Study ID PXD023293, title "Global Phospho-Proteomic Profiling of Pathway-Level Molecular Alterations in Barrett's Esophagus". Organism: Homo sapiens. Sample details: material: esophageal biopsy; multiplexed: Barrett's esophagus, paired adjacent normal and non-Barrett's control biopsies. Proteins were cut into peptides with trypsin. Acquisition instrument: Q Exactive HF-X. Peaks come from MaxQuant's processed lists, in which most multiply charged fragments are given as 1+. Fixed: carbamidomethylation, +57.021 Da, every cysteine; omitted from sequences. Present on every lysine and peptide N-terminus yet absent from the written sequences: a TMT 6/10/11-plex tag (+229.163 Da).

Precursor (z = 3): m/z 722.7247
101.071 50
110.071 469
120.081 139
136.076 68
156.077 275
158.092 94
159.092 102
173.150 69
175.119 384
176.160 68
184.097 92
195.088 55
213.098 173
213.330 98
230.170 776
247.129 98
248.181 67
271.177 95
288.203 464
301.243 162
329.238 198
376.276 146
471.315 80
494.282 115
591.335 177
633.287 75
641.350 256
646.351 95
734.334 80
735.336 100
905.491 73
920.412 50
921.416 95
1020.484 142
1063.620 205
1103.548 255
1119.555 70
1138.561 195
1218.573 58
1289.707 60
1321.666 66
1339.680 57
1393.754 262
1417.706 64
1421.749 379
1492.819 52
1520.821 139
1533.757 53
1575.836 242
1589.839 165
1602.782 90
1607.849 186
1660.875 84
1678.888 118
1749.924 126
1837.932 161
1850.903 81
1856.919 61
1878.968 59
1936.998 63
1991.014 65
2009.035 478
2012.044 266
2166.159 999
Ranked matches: {"VFDKDGN[Ammonia-loss]GFVSAAELR": "leaning, 70%"}
Neutral mass: 2165.152 Da
Explained peaks: 2166.16 is prec+, 230.17 is tag ion, 288.20 is y2+, 175.12 is y1+, 1421.75 is b9+, 1393.75 is a9+, 1103.55 is y11+, 1575.84 is y13+, 1063.62 is b5+, 329.24 is b1+, 1607.85 is b11+, 591.34 is b3+, 1589.84 is b11-H2O+, 301.24 is a1+, 1837.93 is y15+, 120.08 is immonium F, 1520.82 is b10+, 1749.92 is b13+, 1678.89 is b12+, 271.18 is y2-NH3+, 646.35 is y6+, 158.09 is y1-NH3+, 1660.88 is b12-H2O+, 1878.97 is b14+, 1218.57 is y12+, 1492.82 is a10+